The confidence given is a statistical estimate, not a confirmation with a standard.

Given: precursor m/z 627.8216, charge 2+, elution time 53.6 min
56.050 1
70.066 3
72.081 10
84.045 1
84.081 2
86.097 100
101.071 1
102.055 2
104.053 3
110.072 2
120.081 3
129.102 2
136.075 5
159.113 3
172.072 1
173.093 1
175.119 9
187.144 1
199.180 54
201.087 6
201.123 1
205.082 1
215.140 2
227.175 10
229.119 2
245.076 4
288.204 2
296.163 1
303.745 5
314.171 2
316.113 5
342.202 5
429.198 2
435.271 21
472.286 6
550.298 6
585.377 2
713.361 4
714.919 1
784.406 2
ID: LIDEAYN[+0.9840]FIR - secure, 99%
Modifications: deamidation on N7
Theoretical neutral mass: 1253.6292 Da
Precursor error: -0.4 ppm
Matched intensity: 83%
Cleavages seen: 8 of 9
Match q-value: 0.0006
Organism: Fructobacillus tropaeoli
Precursor neutral mass: 1253.629 Da
Explained peaks:
mz,ion
175.119,y1
288.204,y2
435.271,y3
550.298,y4
713.361,y5
784.406,y6
227.175,b2
342.202,b3
199.180,a2
173.093,int. EA-CO
201.087,int. EA
201.123,int. ID-CO
229.119,int. ID
245.076,int. DE
316.113,int. DEA
429.198,int. IDEA
84.045,immonium E-H2O
86.097,immonium L/I
102.055,immonium E
120.081,immonium F
136.075,immonium Y

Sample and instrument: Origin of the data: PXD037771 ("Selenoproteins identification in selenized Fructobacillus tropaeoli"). Taxon: Fructobacillus tropaeoli. The proteins underwent trypsin digestion. The fragmentation method was HCD, and the measurements were made on Q Exactive HF.